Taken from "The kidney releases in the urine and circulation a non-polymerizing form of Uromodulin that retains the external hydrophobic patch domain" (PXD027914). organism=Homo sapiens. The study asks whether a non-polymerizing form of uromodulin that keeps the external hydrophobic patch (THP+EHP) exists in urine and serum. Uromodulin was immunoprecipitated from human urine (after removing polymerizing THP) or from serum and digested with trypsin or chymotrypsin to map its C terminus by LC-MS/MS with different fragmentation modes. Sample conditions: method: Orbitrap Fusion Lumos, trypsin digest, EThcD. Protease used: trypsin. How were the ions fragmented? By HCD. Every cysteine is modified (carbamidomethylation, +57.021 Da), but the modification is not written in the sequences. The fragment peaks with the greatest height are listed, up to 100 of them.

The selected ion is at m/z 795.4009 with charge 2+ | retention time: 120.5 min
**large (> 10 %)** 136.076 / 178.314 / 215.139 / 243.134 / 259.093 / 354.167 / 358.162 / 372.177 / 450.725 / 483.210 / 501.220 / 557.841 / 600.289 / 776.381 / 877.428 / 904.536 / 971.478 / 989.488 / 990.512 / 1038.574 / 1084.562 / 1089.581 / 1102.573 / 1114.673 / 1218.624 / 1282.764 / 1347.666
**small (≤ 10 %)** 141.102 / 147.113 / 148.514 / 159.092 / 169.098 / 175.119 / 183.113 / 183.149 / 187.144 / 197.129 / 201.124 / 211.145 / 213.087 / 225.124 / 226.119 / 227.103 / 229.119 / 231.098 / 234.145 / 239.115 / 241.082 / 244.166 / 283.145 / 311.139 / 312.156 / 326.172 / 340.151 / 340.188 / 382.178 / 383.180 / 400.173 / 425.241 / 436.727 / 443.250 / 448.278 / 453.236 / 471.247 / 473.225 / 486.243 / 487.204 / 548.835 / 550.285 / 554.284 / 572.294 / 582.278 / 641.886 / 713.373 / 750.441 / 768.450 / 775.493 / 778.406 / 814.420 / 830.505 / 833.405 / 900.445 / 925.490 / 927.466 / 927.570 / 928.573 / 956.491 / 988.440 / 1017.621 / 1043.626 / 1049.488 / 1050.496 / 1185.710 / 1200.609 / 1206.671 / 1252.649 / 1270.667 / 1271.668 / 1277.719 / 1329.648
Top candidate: EIEEVLTPEMLMR (near certain)
Elemental formula: C68H116N16O23S2; Theoretical neutral mass: 1588.7841 Da; Mass error: +2.0 ppm; Matched intensity: 53%; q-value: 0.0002; Species: Homo sapiens
Assigned peaks: 175.119: y1+, 201.124: int. EV-CO, 215.139: a2+, 225.124: b2-H2O+, 227.103: int. PE, 229.119: int. EV, 231.098: int. EE-CO, 241.082: int. EE-H2O, 243.134: b2+, 259.093: int. EE, 340.151: int. EEV-H2O, 354.167: b3-H2O+, 358.162: int. EEV, 372.177: b3+, 443.250: int. EVLT, 471.247: int. IEEV, 473.225: a4+, 483.210: b4-H2O+, 501.220: b4+, 550.285: y4+, 572.294: a5+, 582.278: b5-H2O+, 600.289: b5+, 713.373: b6+, 776.381: y6+, 814.420: b7+, 877.428: y7+, 990.512: y8+, 1089.581: y9+, 1200.609: y10-H2O+, 1218.624: y10+, 1329.648: y11-H2O+, 1347.666: y11+